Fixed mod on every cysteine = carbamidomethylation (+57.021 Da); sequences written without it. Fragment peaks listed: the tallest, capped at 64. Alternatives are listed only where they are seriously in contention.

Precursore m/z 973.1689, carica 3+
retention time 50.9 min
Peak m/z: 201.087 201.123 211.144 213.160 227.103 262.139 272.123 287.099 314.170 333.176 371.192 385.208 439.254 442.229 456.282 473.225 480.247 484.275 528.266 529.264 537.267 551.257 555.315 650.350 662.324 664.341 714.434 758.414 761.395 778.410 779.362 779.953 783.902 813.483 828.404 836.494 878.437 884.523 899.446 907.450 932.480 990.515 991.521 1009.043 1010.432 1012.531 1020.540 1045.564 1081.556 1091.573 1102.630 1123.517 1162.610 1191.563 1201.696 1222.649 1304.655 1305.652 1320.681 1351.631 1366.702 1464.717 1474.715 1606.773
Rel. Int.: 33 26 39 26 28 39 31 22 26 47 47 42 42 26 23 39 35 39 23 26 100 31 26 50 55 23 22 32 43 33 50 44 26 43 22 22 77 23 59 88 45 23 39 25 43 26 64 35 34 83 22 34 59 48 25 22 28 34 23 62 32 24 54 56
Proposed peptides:
  IAEAVAESGAISIVGGGDSAAAIEQLGFADK (99%)
Molecular formula: C126H205N33O46
Precursor error: +4.5 ppm
Cleavages seen: 19 of 30
From protein: Phosphoglycerate kinase (pgk, L7VTZ3)
Species: Thermoclostridium stercorarium
Order not shown by the fragments: I1-E3, E7-G9, S12-V14, G15-D18, S19-A20, D30-K31
Marked peaks: 201.087 is int. AE, 201.123 is int. IS, 213.160 is int. IV, 262.139 is y2, 272.123 is int. AEA, 287.099 is int. GGGD, 314.170 is b3, 333.176 is y3, 371.192 is int. IEQ, 385.208 is b4, 442.229 is int. AIEQ, 456.282 is a5, 480.247 is y4, 484.275 is b5, 537.267 is y5, 555.315 is b6, 650.350 is y6, 778.410 is y7, 828.404 is b9, 899.446 is b10, 907.450 is y8, 1012.531 is b11, 1020.540 is y9, 1081.556 is b12-H2O, 1091.573 is y10, 1162.610 is y11, 1320.681 is y13, 1474.715 is y15-H2O, 1606.773 is y17

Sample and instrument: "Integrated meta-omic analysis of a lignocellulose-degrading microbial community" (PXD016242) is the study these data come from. The sample: organism: SEM1b microbial consortium (Ruminiclostridium thermocellum, Coprothermobacter proteolyticus, Methanothermobacter thermautotrophicus and others); material: cells from culture; medium: spruce cellulose medium; time: 13 h. The enzyme used for digestion was trypsin. For these measurements the instrument was Q Exactive and fragmentation was done by HCD.